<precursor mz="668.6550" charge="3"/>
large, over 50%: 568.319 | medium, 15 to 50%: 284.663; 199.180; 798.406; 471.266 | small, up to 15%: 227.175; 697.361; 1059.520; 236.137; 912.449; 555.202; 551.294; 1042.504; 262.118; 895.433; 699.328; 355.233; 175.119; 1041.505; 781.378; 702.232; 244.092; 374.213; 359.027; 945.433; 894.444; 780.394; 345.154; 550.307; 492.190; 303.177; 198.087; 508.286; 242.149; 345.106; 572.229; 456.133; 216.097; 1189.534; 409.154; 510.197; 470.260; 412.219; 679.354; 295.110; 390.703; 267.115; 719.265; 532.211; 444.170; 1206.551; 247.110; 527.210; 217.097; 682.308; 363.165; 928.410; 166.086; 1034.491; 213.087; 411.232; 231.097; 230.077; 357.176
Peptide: LLQDNN(+0.98)VM(+15.99)FNTEPPAGAR
Est. probability: 60%
Runners-up: LLQDN(+0.98)NVM(+15.99)FNTEPPAGAR - 40%
The peaks do not settle the modification site.
Organism: Homo sapiens
Neutral mass: 2002.943 Da
Fragment annotation (first sequence):
175.119  y1
198.087  NT-H2O internal
199.180  a2
213.087  TE-H2O internal
216.097  NT internal
227.175  b2
230.077  DN internal
231.097  TE internal
236.137  y5^2
242.149  LQ internal
244.092  QD internal
247.110  VM(+15.99) internal
262.118  FN internal
267.115  M(+15.99)F-CO internal
284.663  y6^2
295.110  M(+15.99)F internal
303.177  y3
345.106  DNN(+0.98) internal
345.154  FNT-H2O internal
355.233  b3
357.176  LQD internal
363.165  FNT internal
374.213  y4
390.703  y8-H2O^2
409.154  M(+15.99)FN internal
444.170  DNN(+0.98)V internal
470.260  b4
471.266  y5
510.197  M(+15.99)FNT internal
551.294  y6-NH3
568.319  y6
679.354  y7-H2O
682.308  b6-NH3
697.361  y7
699.328  b6
780.394  b7-H2O
781.378  b7-NH3
894.444  y9-H2O
912.449  y9
928.410  b8-NH3
945.433  b8
1041.505  y10-H2O
1042.504  y10-H2O+i
1059.520  y10
1206.551  b10

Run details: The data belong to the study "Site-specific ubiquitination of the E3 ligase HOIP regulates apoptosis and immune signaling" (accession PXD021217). The biological material was derived from Homo sapiens. The sample: strain: HEK293T; material: cells; extract: GST-linear TUBE pulldown, in-gel tryptic digest. For digestion, trypsin was used. Fragmentation was carried out by HCD, with Q Exactive as the instrument.